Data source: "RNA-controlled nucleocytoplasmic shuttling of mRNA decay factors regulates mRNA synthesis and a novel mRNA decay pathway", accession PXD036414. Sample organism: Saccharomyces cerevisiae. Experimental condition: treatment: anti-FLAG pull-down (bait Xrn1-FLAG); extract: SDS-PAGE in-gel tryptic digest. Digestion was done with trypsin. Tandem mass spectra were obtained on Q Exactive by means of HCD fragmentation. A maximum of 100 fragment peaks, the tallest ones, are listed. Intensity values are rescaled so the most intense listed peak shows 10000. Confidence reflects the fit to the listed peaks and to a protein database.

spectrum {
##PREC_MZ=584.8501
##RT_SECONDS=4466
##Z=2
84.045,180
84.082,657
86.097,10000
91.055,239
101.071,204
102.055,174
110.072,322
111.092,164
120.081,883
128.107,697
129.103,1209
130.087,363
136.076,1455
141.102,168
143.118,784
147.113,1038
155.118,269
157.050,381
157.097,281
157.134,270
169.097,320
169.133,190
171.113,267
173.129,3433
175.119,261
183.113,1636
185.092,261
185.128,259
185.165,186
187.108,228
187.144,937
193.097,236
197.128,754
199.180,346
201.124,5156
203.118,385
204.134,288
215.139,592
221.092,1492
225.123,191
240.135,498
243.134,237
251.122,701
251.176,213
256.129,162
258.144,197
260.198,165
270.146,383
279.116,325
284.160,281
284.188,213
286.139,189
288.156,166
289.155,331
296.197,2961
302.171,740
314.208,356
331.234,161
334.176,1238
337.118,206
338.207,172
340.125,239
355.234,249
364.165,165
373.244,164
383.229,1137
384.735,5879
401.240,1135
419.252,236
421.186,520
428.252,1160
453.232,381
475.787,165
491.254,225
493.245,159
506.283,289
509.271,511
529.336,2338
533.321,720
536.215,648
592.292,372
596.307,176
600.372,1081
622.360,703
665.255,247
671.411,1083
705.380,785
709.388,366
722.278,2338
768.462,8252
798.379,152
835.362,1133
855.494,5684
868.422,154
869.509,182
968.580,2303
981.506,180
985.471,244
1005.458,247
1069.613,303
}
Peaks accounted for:
147.113,y1
260.198,y2
331.234,y3
529.336,y5
600.372,y6
671.411,y7
768.462,y8
384.735,y8 2+
855.494,y9
428.252,y9 2+
968.580,y10
201.124,b2
314.208,b3
401.240,b4
129.103,y1-H2O
130.087,y1-NH3
475.787,y10-H2O 2+
183.113,b2-H2O
296.197,b3-H2O
383.229,b4-H2O
622.360,b7-H2O
173.129,a2
373.244,a4
141.102,int PA-CO
157.097,int SP-CO
157.134,int AL-CO
169.097,int PA
185.092,int SP
185.128,int AL
187.144,int TI-CO
197.128,int TI-H2O
215.139,int TI
240.135,int PAA
256.129,int SPA
270.146,int APT
284.160,int TIS-H2O
302.171,int TIS
509.271,int PAAPTA
84.082,K-NH3 immonium
86.097,L/I immonium
Sequence: VTISPAAPTALK
Confidence: 99%
Mods: none; Formula: C53H93N13O16; Calculated monoisotopic mass: 1167.6863 Da; Precursor mass error: -0.6 ppm; Cleavages seen: 9 of 11; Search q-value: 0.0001; Source protein: U3 small nucleolar RNA-associated protein 10 (UTP10, P42945); Position in protein: 529-540; Protein's organism: Saccharomyces cerevisiae; Measured neutral mass: 1167.686 Da; Residues the ladder does not order: V1-T2, P8-T9